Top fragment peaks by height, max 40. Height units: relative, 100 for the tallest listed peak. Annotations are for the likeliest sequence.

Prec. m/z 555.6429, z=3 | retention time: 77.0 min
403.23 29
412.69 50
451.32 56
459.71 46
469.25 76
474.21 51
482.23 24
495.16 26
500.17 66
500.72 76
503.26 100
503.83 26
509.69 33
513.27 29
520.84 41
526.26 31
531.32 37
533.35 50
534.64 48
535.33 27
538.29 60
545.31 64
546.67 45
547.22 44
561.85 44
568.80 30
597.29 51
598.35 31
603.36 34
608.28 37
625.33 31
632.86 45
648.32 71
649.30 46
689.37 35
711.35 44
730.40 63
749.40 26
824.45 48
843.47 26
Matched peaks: 533.35 = y5; 648.32 = y6; 603.36 = b3; 459.71 = b6++; 509.69 = b7++; 689.37 = b11++
Interpretation: (tmtpro)-ANLLDSVDSASLR (0.90)
Modifications: a TMTpro tag on the N-terminus
Chemical formula: C64[13C]7H122N18[15N]2O25
Protein's organism: Streptomyces formicae
Observed mass: 1663.907 Da
Residues the ladder does not order: A1-L3, L4-S6, S9-S11, L12-R13

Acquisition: The sample was taken from Streptomyces formicae. Experimental condition: material: whole-cell biomass; medium: SFM agar; time: 5 days growth. The peptides result from digestion with trypsin. Instrument used: Orbitrap Eclipse. Fragmentation used: CID. Expect fragment mass errors of up to 0.5 m/z.